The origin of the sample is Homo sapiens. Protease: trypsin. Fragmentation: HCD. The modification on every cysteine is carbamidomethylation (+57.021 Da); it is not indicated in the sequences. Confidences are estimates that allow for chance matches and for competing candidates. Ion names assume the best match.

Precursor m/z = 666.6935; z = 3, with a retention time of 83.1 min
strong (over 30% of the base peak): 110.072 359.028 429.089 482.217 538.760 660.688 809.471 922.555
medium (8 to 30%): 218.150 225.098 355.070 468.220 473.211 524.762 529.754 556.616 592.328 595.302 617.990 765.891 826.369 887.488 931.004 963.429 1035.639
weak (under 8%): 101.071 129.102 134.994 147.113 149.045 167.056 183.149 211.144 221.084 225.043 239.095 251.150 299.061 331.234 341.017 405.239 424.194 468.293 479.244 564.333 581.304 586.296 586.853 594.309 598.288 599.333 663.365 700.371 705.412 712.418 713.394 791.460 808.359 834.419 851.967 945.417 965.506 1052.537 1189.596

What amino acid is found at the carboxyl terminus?
K, that is, lysine.

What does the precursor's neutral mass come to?
1997.059 Da = 3 × (m/z − 1.00728).

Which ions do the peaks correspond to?
101.071 is imm Q | 110.072 is imm H | 129.102 is y1-H2O+ | 147.113 is y1+ | 183.149 is internal IP-CO | 211.144 is internal IP | 218.150 is y2+ | 225.098 is b2+ | 251.150 is internal HI | 331.234 is y3+ | 405.239 is y7++ | 424.194 is b4+ | 468.293 is y4+ | 473.211 is b9-H2O++ | 479.244 is internal PLMH | 482.217 is b9++ | 529.754 is b10-H2O++ | 538.760 is b10++ | 586.296 is b11-H2O++ | 586.853 is y10++ | 592.328 is internal PLMHL | 595.302 is b11++ | 599.333 is y5+ | 660.688 is precursor-H2O+++ | 663.365 is internal PLMHLA | 700.371 is b13++ | 712.418 is y6+ | 765.891 is b14++ | 808.359 is b8-H2O+ | 809.471 is y7+ | 826.369 is b8+ | 834.419 is b15++ | 851.967 is y15++ | 887.488 is y16++ | 922.555 is y8+ | 931.004 is y17++ | 945.417 is b9-H2O+ | 963.429 is b9+ | 1035.639 is y9+ | 1189.596 is b11+

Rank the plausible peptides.
HSAQLSSDHIIPLMHLAK
Certainty: high
Not ruled out: none

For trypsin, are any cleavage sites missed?
Count: 0.

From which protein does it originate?
Zinc finger protein 106 (ZNF106, Q9H2Y7), residues 936 to 953.

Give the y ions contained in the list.
y1, y2, y3, y4, y5, y6, y7, y8, y9, y10, y15, y16 and y17.

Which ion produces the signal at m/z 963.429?
m/z 963.429: b9+, the first 9 residues (HSAQLSSDH), charge 1+.